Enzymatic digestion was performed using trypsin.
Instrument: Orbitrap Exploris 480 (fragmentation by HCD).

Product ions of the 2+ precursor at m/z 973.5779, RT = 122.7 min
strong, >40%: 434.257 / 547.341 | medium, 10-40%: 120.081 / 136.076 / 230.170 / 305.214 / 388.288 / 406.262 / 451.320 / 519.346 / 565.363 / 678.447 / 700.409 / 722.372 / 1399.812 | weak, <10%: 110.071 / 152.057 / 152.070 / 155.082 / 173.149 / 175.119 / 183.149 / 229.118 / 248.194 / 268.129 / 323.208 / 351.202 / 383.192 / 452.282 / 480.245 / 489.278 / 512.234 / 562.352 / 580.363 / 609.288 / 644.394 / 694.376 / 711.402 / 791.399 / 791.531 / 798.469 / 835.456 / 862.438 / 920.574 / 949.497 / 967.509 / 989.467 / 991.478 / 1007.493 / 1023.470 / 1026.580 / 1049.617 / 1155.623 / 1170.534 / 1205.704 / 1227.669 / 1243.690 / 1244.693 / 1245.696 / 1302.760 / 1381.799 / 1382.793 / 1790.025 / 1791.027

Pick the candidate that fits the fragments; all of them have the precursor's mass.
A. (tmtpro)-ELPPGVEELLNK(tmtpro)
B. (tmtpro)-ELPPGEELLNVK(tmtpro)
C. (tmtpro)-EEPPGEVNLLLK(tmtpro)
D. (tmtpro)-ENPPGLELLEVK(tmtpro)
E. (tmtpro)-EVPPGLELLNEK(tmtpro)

Which one? A, (tmtpro)-ELPPGVEELLNK(tmtpro).

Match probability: 99%
Annotation: 434.257 -> b1; 547.341 -> b2; 451.320 -> y1; 305.214 -> cleaved tag; 565.363 -> y2; 1399.812 -> y10; 406.262 -> a1; 519.346 -> a2; 678.447 -> y3; 700.409 -> y10^2; 644.394 -> b3; 609.288 -> int(PPGVEE); 480.245 -> int(PPGVE); 1302.760 -> y9; 791.531 -> y4; 351.202 -> int(PPGV); 1049.617 -> y6; 1155.623 -> b8; 1205.704 -> y8; 920.574 -> y5; 798.469 -> b5; 1382.793 -> y10-17; 1381.799 -> b10; 512.234 -> int(PGVEE); 229.118 -> int(VE); 383.192 -> int(PGVE); 1026.580 -> b7; 155.082 -> int(PG)